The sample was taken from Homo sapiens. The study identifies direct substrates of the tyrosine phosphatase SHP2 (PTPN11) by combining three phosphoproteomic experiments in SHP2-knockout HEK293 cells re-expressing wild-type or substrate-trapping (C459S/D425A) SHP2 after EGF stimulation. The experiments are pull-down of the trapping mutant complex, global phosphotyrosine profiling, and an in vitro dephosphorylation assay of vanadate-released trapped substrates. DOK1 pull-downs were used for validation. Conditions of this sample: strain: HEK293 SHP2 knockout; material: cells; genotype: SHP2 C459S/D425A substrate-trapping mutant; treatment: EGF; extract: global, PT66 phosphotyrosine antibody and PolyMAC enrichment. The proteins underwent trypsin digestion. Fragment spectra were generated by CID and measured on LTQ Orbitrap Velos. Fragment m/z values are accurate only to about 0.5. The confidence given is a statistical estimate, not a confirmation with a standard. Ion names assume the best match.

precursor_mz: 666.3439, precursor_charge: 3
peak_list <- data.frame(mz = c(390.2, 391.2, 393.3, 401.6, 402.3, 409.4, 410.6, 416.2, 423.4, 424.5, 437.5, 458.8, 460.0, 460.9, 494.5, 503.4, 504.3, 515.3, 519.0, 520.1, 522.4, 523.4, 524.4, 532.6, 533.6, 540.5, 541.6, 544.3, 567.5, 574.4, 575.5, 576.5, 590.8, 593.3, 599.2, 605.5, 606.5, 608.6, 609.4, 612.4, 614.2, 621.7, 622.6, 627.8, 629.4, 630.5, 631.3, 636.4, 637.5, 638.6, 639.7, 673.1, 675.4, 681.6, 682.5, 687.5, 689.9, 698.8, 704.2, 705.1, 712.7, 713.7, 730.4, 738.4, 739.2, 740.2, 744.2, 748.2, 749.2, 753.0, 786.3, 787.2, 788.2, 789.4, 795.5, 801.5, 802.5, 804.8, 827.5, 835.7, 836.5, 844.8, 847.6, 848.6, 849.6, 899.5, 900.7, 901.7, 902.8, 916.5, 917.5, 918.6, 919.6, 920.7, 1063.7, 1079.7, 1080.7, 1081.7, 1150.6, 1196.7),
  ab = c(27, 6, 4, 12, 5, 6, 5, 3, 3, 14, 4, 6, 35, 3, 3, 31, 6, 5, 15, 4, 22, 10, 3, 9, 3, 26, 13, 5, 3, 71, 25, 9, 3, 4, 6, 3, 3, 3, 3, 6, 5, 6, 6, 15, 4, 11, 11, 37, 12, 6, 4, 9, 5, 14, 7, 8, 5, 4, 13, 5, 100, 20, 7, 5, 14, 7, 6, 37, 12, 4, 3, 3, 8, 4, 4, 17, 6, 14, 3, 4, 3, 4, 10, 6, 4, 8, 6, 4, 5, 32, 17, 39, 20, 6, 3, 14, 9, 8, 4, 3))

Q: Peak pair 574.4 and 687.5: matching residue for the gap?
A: The gap equals 113.1 and corresponds to leucine or isoleucine (L/I), which has a residue mass of 113.1.

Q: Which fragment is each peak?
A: y2 390.2, y2 isotope 391.2, b4 409.4, b8++ 424.5, b9++ 460.0, y3 503.4, b5 522.4, b5 isotope 523.4, y8++ 540.5, y4 574.4, y4 isotope 575.5, b6 636.4, b6 isotope 637.5, y11++ 681.6, y5 687.5, b13++ 712.7, y12++ 738.4, b14-H2O++ 739.2, b14++ 748.2, y6 801.5, y6 isotope 802.5, b15++ 804.8, b8 847.6, b8 isotope 848.6, y7-NH3 899.5, y7 916.5, y7 isotope 917.5, b9 918.6, b9 isotope 919.6, b10-H2O 1063.7, y8 1079.7, y8 isotope 1080.7, y9 1150.6, b11 1196.7

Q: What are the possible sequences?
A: VPIVINPNAYDNLAIY[Phospho]K, probability 99%

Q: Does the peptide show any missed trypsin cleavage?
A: None.

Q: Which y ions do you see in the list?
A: y2, y3, y4, y5, y6, y7, y8, y9, y11 and y12.

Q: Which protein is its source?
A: Inactive tyrosine-protein kinase PEAK1 (PEAK1, Q9H792), residues 626 to 642.